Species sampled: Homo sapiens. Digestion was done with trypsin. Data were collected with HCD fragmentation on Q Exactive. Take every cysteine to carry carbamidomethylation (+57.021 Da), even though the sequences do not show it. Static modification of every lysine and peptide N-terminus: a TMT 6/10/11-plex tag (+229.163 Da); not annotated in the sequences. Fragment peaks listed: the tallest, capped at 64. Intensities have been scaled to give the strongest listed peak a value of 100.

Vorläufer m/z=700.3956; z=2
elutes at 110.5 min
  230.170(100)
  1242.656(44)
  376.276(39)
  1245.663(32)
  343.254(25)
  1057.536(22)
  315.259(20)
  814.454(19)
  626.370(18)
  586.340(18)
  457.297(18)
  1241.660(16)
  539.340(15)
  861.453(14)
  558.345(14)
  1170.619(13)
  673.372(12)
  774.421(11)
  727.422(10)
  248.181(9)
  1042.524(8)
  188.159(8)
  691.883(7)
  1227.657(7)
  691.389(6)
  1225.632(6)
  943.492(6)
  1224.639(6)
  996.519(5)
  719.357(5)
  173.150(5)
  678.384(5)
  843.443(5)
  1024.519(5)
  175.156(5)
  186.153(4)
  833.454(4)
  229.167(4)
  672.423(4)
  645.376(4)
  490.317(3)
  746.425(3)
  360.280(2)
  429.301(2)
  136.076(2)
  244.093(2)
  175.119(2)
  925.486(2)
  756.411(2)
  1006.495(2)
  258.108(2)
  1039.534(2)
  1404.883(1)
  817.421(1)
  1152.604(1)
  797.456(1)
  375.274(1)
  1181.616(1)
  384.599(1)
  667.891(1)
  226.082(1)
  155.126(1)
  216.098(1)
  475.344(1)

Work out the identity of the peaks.
* 376.276 = y1
* 539.340 = y2
* 626.370 = y3
* 727.422 = y4
* 814.454 = y5
* 943.492 = y6
* 1057.536 = y7
* 343.254 = b1
* 457.297 = b2
* 586.340 = b3
* 673.372 = b4
* 774.421 = b5
* 861.453 = b6
* 1024.519 = b7
* 925.486 = y6-H2O
* 1039.534 = y7-H2O
* 756.411 = b5-H2O
* 843.443 = b6-H2O
* 1006.495 = b7-H2O
* 315.259 = a1
* 429.301 = a2
* 558.345 = a3
* 645.376 = a4
* 746.425 = a5
* 833.454 = a6
* 996.519 = a7
* 691.389 = precursor-H2O++
* 691.883 = precursor-NH3++
* 216.098 = internal NE-CO
* 226.082 = internal NE-H2O
* 244.093 = internal NE
* 136.076 = Imm-Y
* 230.170 = whole tag

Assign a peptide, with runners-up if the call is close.
LNESTSYK (confidence 99%)

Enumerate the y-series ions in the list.
y1, y2, y3, y4, y5, y6 and y7.